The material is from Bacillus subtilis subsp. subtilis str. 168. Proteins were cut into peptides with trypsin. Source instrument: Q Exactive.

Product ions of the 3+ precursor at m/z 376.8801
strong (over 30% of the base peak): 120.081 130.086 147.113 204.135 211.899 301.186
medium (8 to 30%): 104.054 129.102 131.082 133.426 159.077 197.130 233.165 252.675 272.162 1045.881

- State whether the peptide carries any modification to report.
  No modification to report.

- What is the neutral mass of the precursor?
  1127.618 Da. Working: subtract the proton mass 1.00728 from the m/z, then multiply by 3.

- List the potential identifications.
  {"SALEISNLPGK": "99%"}

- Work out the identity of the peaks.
  301.19  y3+
204.14  y2+
147.11  y1+
130.09  y1-NH3+
131.08  a2+
129.10  y1-H2O+
159.08  b2+
272.16  b3+

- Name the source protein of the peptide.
  DNA gyrase subunit B (gyrB, P05652), residues 400 to 410.

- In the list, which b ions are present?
  b2 and b3.

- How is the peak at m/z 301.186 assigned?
  m/z: 301.186 | Ion: y3+ | Description: the last 3 residues (PGK), charge 1+

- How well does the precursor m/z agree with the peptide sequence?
  Computed m/z 376.8802, giving -0.1 ppm error.